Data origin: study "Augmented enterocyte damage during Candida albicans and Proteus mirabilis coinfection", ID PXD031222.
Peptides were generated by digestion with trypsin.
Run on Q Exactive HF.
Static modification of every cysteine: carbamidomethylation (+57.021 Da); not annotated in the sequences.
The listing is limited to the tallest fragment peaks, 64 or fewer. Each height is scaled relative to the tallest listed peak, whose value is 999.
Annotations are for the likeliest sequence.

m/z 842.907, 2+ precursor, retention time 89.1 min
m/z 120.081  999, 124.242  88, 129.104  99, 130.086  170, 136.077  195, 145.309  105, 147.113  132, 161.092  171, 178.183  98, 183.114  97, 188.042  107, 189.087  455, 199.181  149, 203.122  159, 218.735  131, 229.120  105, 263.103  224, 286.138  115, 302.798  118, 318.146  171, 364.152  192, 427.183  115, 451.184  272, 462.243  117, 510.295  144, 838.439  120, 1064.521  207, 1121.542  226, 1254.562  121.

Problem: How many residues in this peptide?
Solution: Peptide length = 15 residues.

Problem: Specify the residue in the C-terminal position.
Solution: Lysine, i.e. K.

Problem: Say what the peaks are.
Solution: immonium F = 120.081, b2 = 189.087, b4 = 451.184, y10 = 1121.542, int FD = 263.103, y9 = 1064.521, immonium Y = 136.077, int TFD = 364.152, a2 = 161.092, b3-18 = 318.146, y1-17 = 130.086, y4 = 510.295, y1 = 147.113, y7 = 838.439, int PEAE = 427.183, int DLG = 286.138, int DL = 229.120, y1-18 = 129.104

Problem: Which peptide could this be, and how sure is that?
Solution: STFDLGPEAEQYTVK
Match confidence: secure

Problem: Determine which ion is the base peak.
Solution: mz=120.081; ion=immonium F; description=the immonium ion of phenylalanine

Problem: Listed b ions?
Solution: b2 and b4.